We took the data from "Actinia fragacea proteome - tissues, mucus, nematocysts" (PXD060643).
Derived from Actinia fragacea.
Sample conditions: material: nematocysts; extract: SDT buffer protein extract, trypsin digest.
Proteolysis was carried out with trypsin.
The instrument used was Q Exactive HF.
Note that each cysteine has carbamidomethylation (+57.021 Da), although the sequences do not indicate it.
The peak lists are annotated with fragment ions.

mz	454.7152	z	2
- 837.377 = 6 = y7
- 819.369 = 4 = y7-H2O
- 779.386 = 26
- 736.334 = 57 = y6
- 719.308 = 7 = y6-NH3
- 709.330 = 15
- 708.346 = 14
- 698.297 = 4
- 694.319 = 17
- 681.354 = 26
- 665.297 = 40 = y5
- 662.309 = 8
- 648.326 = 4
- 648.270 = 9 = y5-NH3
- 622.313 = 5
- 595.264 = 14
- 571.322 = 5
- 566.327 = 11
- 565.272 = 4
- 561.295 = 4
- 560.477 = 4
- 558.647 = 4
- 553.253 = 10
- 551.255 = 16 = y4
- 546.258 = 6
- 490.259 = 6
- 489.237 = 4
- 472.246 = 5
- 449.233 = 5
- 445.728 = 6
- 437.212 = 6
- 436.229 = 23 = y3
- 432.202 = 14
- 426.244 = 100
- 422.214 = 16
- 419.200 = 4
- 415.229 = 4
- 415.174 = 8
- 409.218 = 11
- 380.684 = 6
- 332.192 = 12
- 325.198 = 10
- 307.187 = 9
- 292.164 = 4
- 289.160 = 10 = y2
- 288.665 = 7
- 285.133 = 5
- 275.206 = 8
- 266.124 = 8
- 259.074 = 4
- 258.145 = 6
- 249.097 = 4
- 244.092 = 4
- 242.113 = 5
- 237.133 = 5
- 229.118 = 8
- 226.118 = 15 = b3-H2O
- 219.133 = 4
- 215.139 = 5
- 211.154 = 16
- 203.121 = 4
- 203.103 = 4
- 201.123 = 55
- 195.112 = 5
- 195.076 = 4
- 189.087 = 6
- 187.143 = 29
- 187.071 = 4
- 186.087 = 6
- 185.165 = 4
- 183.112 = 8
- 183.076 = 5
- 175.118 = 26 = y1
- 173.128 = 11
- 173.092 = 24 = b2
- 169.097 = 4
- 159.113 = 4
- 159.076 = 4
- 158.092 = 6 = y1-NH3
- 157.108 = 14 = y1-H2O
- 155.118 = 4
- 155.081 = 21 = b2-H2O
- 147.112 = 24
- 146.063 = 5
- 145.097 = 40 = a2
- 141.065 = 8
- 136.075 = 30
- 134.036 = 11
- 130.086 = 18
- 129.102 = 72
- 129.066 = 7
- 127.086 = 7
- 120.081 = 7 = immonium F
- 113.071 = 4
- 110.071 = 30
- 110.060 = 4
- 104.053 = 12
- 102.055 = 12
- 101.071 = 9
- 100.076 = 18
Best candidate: ATANDFNR - firm, 99%
Monoisotopic mass: 907.4148 Da
Error: +1.2 ppm
Intensity explained: 26%